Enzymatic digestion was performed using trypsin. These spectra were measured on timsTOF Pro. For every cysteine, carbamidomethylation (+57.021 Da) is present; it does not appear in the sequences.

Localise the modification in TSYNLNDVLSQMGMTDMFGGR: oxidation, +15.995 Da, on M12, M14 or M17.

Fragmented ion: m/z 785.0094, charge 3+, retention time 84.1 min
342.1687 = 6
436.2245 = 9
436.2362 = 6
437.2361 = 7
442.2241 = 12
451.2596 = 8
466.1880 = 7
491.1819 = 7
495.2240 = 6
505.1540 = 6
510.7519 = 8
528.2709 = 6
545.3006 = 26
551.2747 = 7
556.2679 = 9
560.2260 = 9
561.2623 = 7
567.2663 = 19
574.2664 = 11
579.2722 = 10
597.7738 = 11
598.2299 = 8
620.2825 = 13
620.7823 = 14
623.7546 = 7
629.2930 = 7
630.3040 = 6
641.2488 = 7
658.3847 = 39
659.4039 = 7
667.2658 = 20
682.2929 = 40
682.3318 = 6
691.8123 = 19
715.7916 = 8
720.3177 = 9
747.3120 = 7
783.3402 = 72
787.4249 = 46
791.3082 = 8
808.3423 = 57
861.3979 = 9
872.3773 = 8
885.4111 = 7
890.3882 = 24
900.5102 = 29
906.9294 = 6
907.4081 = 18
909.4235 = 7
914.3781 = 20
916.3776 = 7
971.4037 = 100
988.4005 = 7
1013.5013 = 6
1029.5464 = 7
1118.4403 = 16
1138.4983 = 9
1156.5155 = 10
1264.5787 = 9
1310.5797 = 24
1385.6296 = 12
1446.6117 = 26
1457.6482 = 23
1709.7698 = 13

Judged by y8 at 914.3781 and y9 at 971.4037, the fit is to M12 and not to M14. M12 fits y6 at 682.2929, y7 at 783.3402 and y9 at 971.4037; the alternative, M17, fails to. The location is M12: TSYNLNDVLSQM(ox)GMTDMFGGR.

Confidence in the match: 99%
Peak annotations: 436.2245 y4, 567.2663 y5, 682.2929 y6, 783.3402 y7, 914.3781 y8, 971.4037 y9, 1118.4403 y10, 623.7546 y11 2+, 667.2658 y12 2+, 1446.6117 y13, 466.1880 b4, 579.2722 b5, 808.3423 b7, 907.4081 b8, 561.2623 b5-H2O, 791.3082 b7-NH3, 890.3882 b8-NH3, 551.2747 a5, 442.2241 int(LNDV)